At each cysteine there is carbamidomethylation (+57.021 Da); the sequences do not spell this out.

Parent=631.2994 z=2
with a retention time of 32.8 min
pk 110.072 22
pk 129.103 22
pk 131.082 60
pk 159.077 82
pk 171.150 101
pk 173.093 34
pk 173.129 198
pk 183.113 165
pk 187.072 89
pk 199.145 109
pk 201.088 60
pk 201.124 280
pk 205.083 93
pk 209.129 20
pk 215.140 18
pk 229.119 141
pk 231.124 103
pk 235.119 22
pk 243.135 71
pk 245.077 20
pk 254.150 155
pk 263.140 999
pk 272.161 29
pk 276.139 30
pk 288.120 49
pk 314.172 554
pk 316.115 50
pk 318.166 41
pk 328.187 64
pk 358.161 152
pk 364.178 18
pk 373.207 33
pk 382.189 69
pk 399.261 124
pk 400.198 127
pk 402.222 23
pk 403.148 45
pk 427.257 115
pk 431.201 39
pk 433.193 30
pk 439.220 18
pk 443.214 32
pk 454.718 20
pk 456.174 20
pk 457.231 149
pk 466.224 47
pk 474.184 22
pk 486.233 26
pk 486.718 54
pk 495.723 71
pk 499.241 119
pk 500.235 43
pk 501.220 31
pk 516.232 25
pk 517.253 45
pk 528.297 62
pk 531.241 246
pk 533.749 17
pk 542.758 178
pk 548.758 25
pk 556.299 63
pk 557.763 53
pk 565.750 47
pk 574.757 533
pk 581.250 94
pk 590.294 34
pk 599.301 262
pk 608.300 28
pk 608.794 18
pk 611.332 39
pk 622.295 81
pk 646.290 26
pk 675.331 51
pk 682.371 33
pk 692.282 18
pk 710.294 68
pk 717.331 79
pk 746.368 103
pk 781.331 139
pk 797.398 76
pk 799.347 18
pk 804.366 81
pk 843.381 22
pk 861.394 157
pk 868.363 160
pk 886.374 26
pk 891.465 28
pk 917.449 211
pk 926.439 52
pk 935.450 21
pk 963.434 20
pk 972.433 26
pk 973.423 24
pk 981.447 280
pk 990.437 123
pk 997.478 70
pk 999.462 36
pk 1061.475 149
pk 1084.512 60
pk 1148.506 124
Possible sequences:
* ISAEDAM[Oxidation]KHPF (confident)
Molecular formula: C55H84N14O18S
Precursor error: +2.7 ppm
Bonds covered: 10 of 10
Protein match: Cyclin-dependent kinase 16 (CDK16, Q00536)
Residues: 435-445
Fragment ions:
263.140 → y(2)
400.198 → y(3)
528.297 → y(4)
675.331 → y(5)
746.368 → y(6)
861.394 → y(7)
431.201 → y(7)++
990.437 → y(8)
495.723 → y(8)++
1061.475 → y(9)
531.241 → y(9)++
1148.506 → y(10)
574.757 → y(10)++
201.124 → b(2)
272.161 → b(3)
516.232 → b(5)
999.462 → b(9)
500.235 → b(9)++
548.758 → b(10)++
382.189 → y(3)-H2O
611.332 → y(5)-CH4SO
682.371 → y(6)-CH4SO
797.398 → y(7)-CH4SO
843.381 → y(7)-H2O
926.439 → y(8)-CH4SO
972.433 → y(8)-H2O
486.718 → y(8)-H2O++
997.478 → y(9)-CH4SO
499.241 → y(9)-CH4SO++
1084.512 → y(10)-CH4SO
542.758 → y(10)-CH4SO++
565.750 → y(10)-H2O++
183.113 → b(2)-H2O
254.150 → b(3)-H2O
981.447 → b(9)-H2O
173.129 → a(2)
599.301 → p-CH4SO++
622.295 → p-H2O++
131.082 → internal SA-CO
159.077 → internal SA
173.093 → internal AE-CO
187.072 → internal DA
201.088 → internal AE
235.119 → internal HP
245.077 → internal ED
276.139 → internal M[Oxidation]K
288.120 → internal SAE
316.115 → internal AED
403.148 → internal SAED
110.072 → imm H

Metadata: The sample under study is from Homo sapiens. How were the ions fragmented? By HCD.